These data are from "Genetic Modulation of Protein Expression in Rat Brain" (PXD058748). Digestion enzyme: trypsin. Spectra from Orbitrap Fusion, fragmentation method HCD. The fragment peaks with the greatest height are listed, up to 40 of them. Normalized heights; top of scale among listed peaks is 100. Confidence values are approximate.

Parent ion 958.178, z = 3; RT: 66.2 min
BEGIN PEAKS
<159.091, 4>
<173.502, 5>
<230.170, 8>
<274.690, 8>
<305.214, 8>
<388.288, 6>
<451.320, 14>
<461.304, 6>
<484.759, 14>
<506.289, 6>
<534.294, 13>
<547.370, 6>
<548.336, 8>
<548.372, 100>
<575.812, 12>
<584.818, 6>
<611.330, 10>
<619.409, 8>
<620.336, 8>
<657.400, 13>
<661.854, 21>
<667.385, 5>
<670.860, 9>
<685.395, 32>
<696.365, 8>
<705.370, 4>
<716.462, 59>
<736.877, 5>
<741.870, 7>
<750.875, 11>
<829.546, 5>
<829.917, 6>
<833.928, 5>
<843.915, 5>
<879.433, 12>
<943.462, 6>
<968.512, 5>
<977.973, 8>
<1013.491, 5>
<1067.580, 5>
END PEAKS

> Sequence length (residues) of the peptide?
Its length is 22 residues.

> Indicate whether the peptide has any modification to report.
Yep: a TMTpro tag on the N-terminus, carbamidomethylation on C12 and a TMTpro tag on K22.

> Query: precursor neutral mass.
2871.512 Da, i.e. (m/z − 1.00728) × 3.

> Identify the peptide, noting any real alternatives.
[+304.2071]-GVSHPGEVTATC[+57.0215]WAQSALPAPK[+304.2071], probability 0.99

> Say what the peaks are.
159.091 (W immonium), 274.690 (y2++), 305.214 (whole tag), 451.320 (y1), 461.304 (b2), 484.759 (b7++), 534.294 (b8++), 548.336 (b3), 548.372 (y2), 575.812 (b9-H2O++), 584.818 (b9++), 611.330 (b10-H2O++), 619.409 (y3), 620.336 (b10++), 657.400 (a4), 661.854 (b11-H2O++), 667.385 (b4-H2O), 670.860 (b11++), 685.395 (b4), 716.462 (y4), 741.870 (b12-H2O++), 750.875 (b12++), 829.546 (y5), 843.915 (b13++), 879.433 (b14++), 943.462 (b15++), 968.512 (b7), 977.973 (b16-H2O++), 1013.491 (b17-H2O++), 1067.580 (b8)

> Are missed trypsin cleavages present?
Missed sites: 0.